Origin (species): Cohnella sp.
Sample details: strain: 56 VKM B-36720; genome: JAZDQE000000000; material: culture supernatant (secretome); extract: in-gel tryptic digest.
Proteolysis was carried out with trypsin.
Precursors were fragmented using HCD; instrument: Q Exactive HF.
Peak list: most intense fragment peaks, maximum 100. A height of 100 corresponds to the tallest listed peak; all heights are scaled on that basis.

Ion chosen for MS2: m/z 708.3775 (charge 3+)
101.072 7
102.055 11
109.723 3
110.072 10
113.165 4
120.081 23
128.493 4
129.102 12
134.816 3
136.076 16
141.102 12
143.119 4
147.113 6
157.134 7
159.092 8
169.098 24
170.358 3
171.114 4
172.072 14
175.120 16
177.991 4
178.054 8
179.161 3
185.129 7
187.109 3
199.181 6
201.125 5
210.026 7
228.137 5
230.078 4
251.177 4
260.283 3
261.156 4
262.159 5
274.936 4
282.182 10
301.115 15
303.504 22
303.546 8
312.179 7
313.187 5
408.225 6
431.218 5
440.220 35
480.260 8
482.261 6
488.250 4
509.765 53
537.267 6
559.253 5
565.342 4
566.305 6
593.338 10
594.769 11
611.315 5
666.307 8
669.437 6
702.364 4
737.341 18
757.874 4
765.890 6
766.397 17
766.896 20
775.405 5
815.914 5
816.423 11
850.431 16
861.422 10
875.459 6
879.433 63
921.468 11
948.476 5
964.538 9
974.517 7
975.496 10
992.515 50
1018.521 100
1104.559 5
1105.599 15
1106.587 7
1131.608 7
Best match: HTVAAIDNGLIPALAEEFGGK (prob. 99%)
Mods: none
Chemical formula: C95H151N25O30
Theoretical neutral mass: 2122.1059 Da
Intensity explained: 67%
Backbone bonds with an ion: 13 of 20
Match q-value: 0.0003
Source protein: Phosphate acyltransferase (plsX, A0ABT6TI77)
Observed mass: 2122.111 Da
Order taken from the database: H1-A5, D7-G9
Peak labels: 102.055 is imm. E, 110.072 is imm. H, 120.081 is imm. F, 129.102 is y1-H2O, 141.102 is internal PA-CO, 143.119 is internal VA-CO, 147.113 is y1, 157.134 is internal AI-CO, 169.098 is internal PA, 171.114 is internal VA, 172.072 is internal NG, 185.129 is internal AI, 187.109 is y2-NH3, 201.125 is internal TV, 230.078 is internal DN, 261.156 is y3, 282.182 is internal IPA, 408.225 is y4, 431.218 is b9-H2O 2+, 440.220 is b9 2+, 480.260 is b5, 482.261 is internal PALAE, 488.250 is b10-NH3 2+, 509.765 is y10 2+, 537.267 is y5, 565.342 is a6, 566.305 is y11 2+, 593.338 is b6, 666.307 is y6, 737.341 is y7, 765.890 is y15 2+, 850.431 is y8, 861.422 is b9-H2O, 879.433 is b9, 921.468 is y9, 975.496 is b10-NH3, 992.515 is b10, 1018.521 is y10, 1105.599 is b11, 1131.608 is y11